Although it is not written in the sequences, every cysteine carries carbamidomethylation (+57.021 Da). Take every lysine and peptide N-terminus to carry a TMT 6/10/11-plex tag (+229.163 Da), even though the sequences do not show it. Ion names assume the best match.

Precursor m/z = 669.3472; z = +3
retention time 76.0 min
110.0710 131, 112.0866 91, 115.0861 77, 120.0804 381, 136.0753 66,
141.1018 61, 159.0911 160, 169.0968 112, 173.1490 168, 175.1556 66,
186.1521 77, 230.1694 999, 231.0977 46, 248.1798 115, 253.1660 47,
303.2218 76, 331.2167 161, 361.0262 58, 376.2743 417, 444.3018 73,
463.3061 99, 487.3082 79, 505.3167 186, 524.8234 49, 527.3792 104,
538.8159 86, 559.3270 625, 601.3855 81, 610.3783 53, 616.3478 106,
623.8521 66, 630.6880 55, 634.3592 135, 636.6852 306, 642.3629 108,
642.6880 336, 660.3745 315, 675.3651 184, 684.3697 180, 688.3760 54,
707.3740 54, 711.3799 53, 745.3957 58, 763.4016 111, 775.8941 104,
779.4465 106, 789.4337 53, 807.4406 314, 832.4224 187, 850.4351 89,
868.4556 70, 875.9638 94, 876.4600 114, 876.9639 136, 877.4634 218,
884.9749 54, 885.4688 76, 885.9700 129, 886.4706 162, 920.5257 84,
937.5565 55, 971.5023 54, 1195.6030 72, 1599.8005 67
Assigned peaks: 112.09 -> imm(R-NH3); 120.08 -> imm(F); 230.17 -> cleaved tag; 303.22 -> a1; 331.22 -> b1; 376.27 -> y1; 444.30 -> b2; 487.31 -> y2-H2O; 505.32 -> y2; 538.82 -> b7++; 559.33 -> b3; 616.35 -> y3-H2O; 634.36 -> y3; 636.69 -> parent-H3PO4+++; 642.36 -> b4-H2O; 660.37 -> b4; 675.37 -> y9-H3PO4++; 745.40 -> y4-H2O; 763.40 -> y4; 779.45 -> a5; 789.43 -> b5-H2O; 807.44 -> b5; 832.42 -> y5-H3PO4; 920.53 -> b6
Top hit: TLDTFLRS[Phospho]EEEK (prob. 0.99)
Modified residues: phosphorylation on S8
Theoretical neutral mass: 2005.0175 Da
Precursor error: +1.1 ppm
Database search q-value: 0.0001
Protein's organism: Homo sapiens
Measured neutral mass: 2005.020 Da
Residues the ladder does not order: none

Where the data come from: Sample origin: Homo sapiens. The sample: material: biliary tract cancer cells; strain: KKU-100; time: 15 min; extract: Fe(III)-IMAC phosphopeptide enrichment. Proteins were cut into peptides with trypsin. Acquired on Q Exactive.